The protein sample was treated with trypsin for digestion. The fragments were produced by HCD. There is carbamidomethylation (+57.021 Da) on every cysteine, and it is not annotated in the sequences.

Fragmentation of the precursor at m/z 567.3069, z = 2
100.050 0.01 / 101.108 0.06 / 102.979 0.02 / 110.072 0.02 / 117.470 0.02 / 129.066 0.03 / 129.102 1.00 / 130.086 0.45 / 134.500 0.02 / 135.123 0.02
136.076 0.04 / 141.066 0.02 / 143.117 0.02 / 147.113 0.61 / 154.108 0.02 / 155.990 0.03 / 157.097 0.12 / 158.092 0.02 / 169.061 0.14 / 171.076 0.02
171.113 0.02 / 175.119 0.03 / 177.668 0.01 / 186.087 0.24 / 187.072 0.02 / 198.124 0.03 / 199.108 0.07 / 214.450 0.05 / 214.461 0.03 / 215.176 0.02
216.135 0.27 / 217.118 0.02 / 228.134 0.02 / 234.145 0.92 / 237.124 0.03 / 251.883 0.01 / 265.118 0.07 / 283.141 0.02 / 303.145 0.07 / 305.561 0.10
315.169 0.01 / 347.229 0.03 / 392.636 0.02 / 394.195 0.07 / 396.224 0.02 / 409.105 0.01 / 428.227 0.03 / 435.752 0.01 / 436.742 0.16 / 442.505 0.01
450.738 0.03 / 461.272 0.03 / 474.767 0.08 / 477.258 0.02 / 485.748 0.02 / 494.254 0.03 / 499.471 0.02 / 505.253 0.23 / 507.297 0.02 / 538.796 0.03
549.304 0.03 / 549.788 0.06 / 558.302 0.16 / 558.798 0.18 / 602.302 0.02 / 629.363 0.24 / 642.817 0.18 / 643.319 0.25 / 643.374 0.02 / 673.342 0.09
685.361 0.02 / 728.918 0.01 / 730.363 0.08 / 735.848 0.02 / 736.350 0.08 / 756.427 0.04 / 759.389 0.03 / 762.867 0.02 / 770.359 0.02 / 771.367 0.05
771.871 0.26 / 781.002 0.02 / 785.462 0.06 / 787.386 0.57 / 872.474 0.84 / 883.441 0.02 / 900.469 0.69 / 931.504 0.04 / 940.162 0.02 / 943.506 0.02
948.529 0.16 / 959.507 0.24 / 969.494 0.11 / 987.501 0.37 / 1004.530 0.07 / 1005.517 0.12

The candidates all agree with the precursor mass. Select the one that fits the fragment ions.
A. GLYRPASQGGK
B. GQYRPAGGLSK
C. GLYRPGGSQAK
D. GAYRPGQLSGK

B, namely GQYRPAGGLSK. Matched b and y ions by option: 5 for A, 20 for B, 5 for C and 7 for D.

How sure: 99%
Matched peaks: 101.108 (imm(K)) | 129.066 (internal AG) | 129.102 (y1-H2O) | 130.086 (y1-NH3) | 136.076 (imm(Y)) | 143.117 (internal GL-CO) | 147.113 (y1) | 158.092 (a2) | 169.061 (b2-NH3) | 171.113 (internal GL) | 186.087 (b2) | 216.135 (y2-H2O) | 217.118 (y2-NH3) | 228.134 (internal GGL) | 234.145 (y2) | 283.141 (internal PAGG) | 315.169 (internal GGLS) | 347.229 (y3) | 394.195 (b8 2+) | 396.224 (internal PAGGL) | 450.738 (b9 2+) | 461.272 (y5) | 474.767 (y9 2+) | 477.258 (a4) | 494.254 (b10 2+) | 505.253 (b4) | 538.796 (y10 2+) | 558.302 (p-H2O 2+) | 558.798 (p-NH3 2+) | 602.302 (b5) | 629.363 (y7) | 673.342 (b6) | 730.363 (b7) | 759.389 (a8) | 770.359 (b8-NH3) | 785.462 (y8) | 787.386 (b8) | 872.474 (a9) | 883.441 (b9-NH3) | 900.469 (b9) | 931.504 (y9-NH3) | 948.529 (y9) | 959.507 (a10) | 969.494 (b10-H2O) | 987.501 (b10)